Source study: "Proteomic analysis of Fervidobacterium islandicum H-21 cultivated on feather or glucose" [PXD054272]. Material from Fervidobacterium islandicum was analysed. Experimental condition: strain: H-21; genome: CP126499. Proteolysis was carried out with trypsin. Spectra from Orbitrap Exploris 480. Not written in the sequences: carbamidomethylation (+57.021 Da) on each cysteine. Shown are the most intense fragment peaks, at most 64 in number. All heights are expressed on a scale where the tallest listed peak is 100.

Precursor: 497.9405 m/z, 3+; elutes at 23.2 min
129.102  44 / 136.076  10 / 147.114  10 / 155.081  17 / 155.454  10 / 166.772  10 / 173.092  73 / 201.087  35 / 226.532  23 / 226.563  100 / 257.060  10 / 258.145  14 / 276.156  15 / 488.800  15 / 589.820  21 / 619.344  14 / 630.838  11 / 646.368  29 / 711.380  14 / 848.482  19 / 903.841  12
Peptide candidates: {"AELSDKTKPFVEK": "99%"}
PTMs: none
Theoretical neutral mass: 1490.7981 Da
Matched intensity: 57%
Cleavages seen: 7 of 12
Protein's organism: Fervidobacterium islandicum
Order not fixed by the main ion series: A1-E2, S4-D5, T7-K8, P9-V11
Peak annotations: y1 147.114 | y2 276.156 | y5 619.344 | y7 848.482 | y8^2 488.800 | y10^2 589.820 | y11^2 646.368 | b2 201.087 | y1-H2O 129.102 | y2-H2O 258.145 | a2 173.092